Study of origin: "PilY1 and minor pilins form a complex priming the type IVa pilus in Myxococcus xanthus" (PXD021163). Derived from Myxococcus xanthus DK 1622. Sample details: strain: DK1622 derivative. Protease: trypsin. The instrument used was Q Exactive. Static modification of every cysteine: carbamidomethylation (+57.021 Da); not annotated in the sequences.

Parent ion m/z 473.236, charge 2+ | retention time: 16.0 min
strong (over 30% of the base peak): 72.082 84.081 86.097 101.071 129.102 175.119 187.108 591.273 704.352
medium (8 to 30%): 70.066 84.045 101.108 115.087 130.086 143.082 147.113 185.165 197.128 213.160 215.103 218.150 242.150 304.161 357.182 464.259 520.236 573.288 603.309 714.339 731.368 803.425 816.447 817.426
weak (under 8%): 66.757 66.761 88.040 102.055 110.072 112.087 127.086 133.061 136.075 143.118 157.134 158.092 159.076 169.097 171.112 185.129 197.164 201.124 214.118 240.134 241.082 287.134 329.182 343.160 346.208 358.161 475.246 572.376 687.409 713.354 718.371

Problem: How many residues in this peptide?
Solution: 8 amino acid residues.

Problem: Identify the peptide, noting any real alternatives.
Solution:
#1 DVQEGIER (high, 95%)

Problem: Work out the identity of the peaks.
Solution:
y1 175.119
y2 304.161
y5 603.309
y6 731.368
b2 215.103
b3 343.160
y1-NH3 158.092
y2-NH3 287.134
y6-H2O 713.354
y6-NH3 714.339
y6-H2O²⁺ 357.182
a1 88.040
a2 187.108
V immonium 72.082
E-H2O immonium 84.045
L/I immonium 86.097
Q immonium 101.071
E immonium 102.055
R-NH3 immonium 112.087
Looks chimeric with: AAVLASEER/2 at m/z 473.26, with b2 143.082, b3 242.150, y4 520.236, y5 591.273, y7 803.425